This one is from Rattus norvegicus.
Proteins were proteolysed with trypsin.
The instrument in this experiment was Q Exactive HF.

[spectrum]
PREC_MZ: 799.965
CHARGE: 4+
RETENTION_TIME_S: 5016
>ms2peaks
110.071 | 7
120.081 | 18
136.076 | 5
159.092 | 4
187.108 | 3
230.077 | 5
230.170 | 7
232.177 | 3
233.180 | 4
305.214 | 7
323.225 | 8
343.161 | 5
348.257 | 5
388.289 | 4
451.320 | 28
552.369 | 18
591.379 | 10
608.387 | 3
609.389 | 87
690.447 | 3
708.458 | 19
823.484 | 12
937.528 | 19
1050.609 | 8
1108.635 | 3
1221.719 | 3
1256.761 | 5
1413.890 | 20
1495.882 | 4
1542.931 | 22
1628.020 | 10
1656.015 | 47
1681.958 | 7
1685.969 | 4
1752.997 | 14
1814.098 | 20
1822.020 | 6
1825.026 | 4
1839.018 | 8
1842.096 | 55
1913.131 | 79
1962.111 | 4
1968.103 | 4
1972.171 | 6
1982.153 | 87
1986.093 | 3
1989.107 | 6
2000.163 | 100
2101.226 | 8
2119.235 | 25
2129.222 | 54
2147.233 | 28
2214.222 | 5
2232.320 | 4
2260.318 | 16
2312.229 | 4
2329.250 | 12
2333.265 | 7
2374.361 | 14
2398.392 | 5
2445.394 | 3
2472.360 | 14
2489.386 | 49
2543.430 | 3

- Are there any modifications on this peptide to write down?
  Yes; a TMTpro tag on the N-terminus, a TMTpro tag on K1, a TMTpro tag on K2 and a TMTpro tag on K17.

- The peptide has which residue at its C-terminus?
  K, lysine.

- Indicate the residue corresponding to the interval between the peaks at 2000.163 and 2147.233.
  The difference is 147.070, which corresponds to phenylalanine (F), residue mass 147.068.

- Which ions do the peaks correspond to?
  2000.163: b9 | 1982.153: b9-H2O | 609.389: y3 | 1913.131: b8 | 1842.096: b7 | 2129.222: b10-H2O | 2489.386: b13 | 1656.015: b6 | 451.320: y1 | 2147.233: b10 | 2119.235: a10 | 1542.931: b5 | 1413.890: b4 | 1814.098: a7 | 708.458: y4 | 937.528: y6 | 120.081: Imm-F | 552.369: y2 | 2260.318: b11 | 2472.360: b13-NH3 | 2374.361: b12 | 823.484: y5 | 1628.020: a6 | 591.379: y3-H2O | 1050.609: y7 | 305.214: cleaved tag | 1972.171: a9 | 343.161: int LND | 230.077: int ND | 159.092: Imm-W | 2232.320: a11 | 690.447: y4-H2O

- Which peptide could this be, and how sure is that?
  [TMTpro]-K[TMTpro]K[TMTpro]EDELWASFLNDVGTK[TMTpro]
Est. probability: 99%

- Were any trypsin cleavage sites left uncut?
  missed=2; after K1 and K2.

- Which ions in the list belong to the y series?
  y1, y2, y3, y4, y5, y6 and y7.